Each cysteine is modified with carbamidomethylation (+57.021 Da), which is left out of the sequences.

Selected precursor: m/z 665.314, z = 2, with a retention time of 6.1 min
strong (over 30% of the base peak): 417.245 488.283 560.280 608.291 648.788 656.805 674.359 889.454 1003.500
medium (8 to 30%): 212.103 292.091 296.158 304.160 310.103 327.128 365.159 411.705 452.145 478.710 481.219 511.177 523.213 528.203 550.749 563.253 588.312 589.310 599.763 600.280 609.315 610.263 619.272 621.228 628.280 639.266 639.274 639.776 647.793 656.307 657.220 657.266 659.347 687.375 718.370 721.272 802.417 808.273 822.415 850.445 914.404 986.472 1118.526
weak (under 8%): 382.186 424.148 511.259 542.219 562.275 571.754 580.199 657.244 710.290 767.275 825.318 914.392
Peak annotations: 304.16 [y2], 417.25 [y3], 488.28 [y4], 674.36 [y5], 802.42 [y6], 889.45 [y7], 1003.50 [y8], 1118.53 [y9], 608.29 [y10^2], 212.10 [b2], 327.13 [b3], 528.20 [b5], 986.47 [y8-17], 550.75 [y9-18^2], 310.10 [b3-17], 424.15 [b4-17], 511.18 [b5-17], 825.32 [b7-17], 656.31 [p-18^2], 656.81 [p-17^2], 542.22 [internal PDNSQ]
Best hit: NPDNSQWALER
P(correct): 99%
Close rivals: none
Formula: C56H84N18O20; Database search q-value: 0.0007; Protein: Beta-xylanase (Cthe_1838, A3DGI0); Location: 474-484; Taxon: Acetivibrio thermocellus

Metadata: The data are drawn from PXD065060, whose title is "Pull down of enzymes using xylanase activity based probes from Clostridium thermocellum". Sample: Acetivibrio thermocellus DSM 2360. Conditions of this sample: strain: DSM 2360; material: secretome; medium: MTC medium with cellobiose. The digestion used trypsin. The data come from timsTOF HT.